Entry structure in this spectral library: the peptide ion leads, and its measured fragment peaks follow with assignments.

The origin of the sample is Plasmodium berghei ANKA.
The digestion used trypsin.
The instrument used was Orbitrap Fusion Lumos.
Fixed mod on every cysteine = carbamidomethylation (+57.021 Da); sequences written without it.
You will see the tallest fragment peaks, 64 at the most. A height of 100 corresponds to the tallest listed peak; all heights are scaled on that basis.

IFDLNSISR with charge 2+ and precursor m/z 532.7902
102.036 10
114.628 13
115.075 17
115.666 12
120.081 33 immonium F
123.081 20
127.828 12
133.086 19
136.076 21
139.225 15
141.183 15
143.206 15
167.056 20
169.087 18
180.244 16
182.371 16
195.224 16
208.001 16
233.166 63 a2
236.489 17
239.095 47
242.023 20
249.161 34
277.106 31
287.060 19
287.399 19
304.426 19
373.965 20
375.229 41 y3
376.992 18
403.225 21
432.461 17
505.166 21
576.313 47 y5
660.517 19
689.394 31 y6
789.474 55
804.423 100 y7
878.230 24
951.493 41 y8
Confidence: 0.99

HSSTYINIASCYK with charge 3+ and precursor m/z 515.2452
133.044 5 immonium C(cam)
133.086 4
134.779 2
136.076 26 immonium Y
147.113 8 y1
151.160 2
153.054 2
161.600 3
162.122 2
178.225 8
197.104 3 a2
200.140 15 internal IN-CO
200.935 3
225.099 11 b2
226.869 3
228.135 13 internal IN
248.071 7 internal SC
254.149 3
292.165 4 y2-H2O
296.198 6
301.097 10 internal ASC-H2O
310.177 22 y2
318.093 3
319.108 4 internal ASC
345.511 3
366.239 3
377.157 6
395.169 15 b4-H2O
397.890 3
413.179 18 b4
470.208 15 y3
522.209 3
530.240 6
532.218 5
540.223 5
548.248 22 a5
557.241 65 y4
558.236 41 b5-H2O
576.243 81 b5
610.267 4 y5-H2O
628.278 100 y5
661.330 6 a6
671.320 5 b6-H2O
689.327 25 b6
715.321 4
741.362 23 y6
751.348 4
785.358 6 b7-H2O
803.371 41 b7
838.382 17 y7-NH3
855.405 29 y7
900.476 3
Confidence: 0.99